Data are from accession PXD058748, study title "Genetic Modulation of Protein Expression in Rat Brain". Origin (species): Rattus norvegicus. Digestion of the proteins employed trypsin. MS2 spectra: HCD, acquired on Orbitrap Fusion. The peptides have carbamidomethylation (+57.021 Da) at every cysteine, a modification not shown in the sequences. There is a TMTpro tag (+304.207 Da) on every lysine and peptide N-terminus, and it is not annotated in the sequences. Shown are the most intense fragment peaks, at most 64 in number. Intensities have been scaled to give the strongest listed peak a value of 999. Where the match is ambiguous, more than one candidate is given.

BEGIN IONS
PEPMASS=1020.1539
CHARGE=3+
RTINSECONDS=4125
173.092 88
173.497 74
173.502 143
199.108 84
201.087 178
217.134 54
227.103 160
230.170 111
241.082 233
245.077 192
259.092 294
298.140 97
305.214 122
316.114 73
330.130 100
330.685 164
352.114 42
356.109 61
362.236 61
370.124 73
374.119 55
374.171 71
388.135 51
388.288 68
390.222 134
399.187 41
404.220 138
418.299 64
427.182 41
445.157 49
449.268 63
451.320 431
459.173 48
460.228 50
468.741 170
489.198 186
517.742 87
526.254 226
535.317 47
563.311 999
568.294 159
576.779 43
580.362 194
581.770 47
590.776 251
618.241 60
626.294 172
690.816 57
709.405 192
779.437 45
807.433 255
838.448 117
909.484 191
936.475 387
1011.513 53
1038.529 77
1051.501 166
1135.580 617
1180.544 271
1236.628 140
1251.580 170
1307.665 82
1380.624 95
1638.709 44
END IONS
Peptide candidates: {"GSNPFEDEAEEELATPEAEEEK": 0.99}
Theoretical neutral mass: 3057.4435 Da; Precursor error: -1.2 ppm; Bonds covered: 19 of 21; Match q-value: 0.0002; From protein: Exocyst complex component 8 (Exoc8, O54924); Location: 299-320; Taxon: Rattus norvegicus
Assignments: 451.320: y1, 580.362: y2, 709.405: y3, 838.448: y4, 909.484: y5, 1038.529: y6, 1135.580: y7, 568.294: y7++, 1236.628: y8, 1307.665: y9, 362.236: b1, 449.268: b2, 563.311: b3, 807.433: b5, 936.475: b6, 1051.501: b7, 1180.544: b8, 1251.580: b9, 1380.624: b10, 1638.709: b12, 535.317: a3, 779.437: a5, 173.092: int AT, 199.108: int TP, 201.087: int EA, 227.103: int PE, 241.082: int EE-H2O, 245.077: int ED, 259.092: int EE, 298.140: int PEA, 316.114: int DEA, 330.130: int EAE, 356.109: int EDE-H2O, 370.124: int EEE-H2O, 374.119: int EDE, 374.171: int PFE, 388.135: int EEE, 399.187: int ATPE, 427.182: int PEAE, 445.157: int EDEA, 459.173: int EAEE, 489.198: int PFED, 618.241: int PFEDE, 305.214: whole tag